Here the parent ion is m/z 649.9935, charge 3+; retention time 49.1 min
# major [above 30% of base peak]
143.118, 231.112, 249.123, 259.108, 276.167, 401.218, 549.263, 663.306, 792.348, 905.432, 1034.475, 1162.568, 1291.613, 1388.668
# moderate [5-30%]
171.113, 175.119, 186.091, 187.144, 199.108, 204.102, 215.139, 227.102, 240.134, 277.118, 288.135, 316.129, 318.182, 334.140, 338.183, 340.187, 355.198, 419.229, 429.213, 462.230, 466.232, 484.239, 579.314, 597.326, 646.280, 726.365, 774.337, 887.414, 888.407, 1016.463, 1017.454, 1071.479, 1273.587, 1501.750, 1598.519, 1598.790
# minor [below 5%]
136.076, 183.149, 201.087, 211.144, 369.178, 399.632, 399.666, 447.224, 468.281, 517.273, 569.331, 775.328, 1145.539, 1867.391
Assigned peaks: 175.119 = y1 +R; 276.167 = y2 +T; 462.230 = y4 +GE; 549.263 = y5 +S; 663.306 = y6 +N; 792.348 = y7 +E; 905.432 = y8 +L; 1034.475 = y9 +E; 1162.568 = y10 +K; 1291.613 = y11 +E; 1388.668 = y12 +P; 1501.750 = y13 +L; 277.118 = b2 +EF; 334.140 = b3 +G; 447.224 = b4 +I; 646.280 = y6-NH3; 774.337 = y7-H2O; 775.328 = y7-NH3; 888.407 = y8-NH3; 1016.463 = y9-H2O; 1017.454 = y9-NH3; 1145.539 = y10-NH3; 259.108 = b2-H2O; 316.129 = b3-H2O; 429.213 = b4-H2O; 249.123 = a2; 419.229 = a4; 143.118 = internal GI-CO; 171.113 = internal GI; 183.149 = internal LP-CO; 199.108 = internal PE-CO; 211.144 = internal LP; 227.102 = internal PE; 318.182 = internal FGI; 340.187 = internal LPE; 355.198 = internal PEK; 468.281 = internal LPEK; 484.239 = internal PEKE; 597.326 = internal PEKEL; 726.365 = internal PEKELE
Top candidate: EFGILPEKELENSGETR
Reliability: 0.99
Other candidates: nothing close
Formula: C84H134N22O31; Theoretical neutral mass: 1946.9585 Da; Intensity explained: 81%; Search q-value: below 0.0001; Protein: Succinate--CoA ligase [ADP-forming] subunit beta, mitochondrial (A0A3Q0KS94); Residues: 58-74; Precursor neutral mass: 1946.959 Da; Residues whose order the peaks leave open: E1-F2, G14-E15

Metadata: Origin (species): Schistosoma mansoni. Recorded for this sample: material: esophageal fragment; time: adult, 45 days after mouse infection. Digested with trypsin.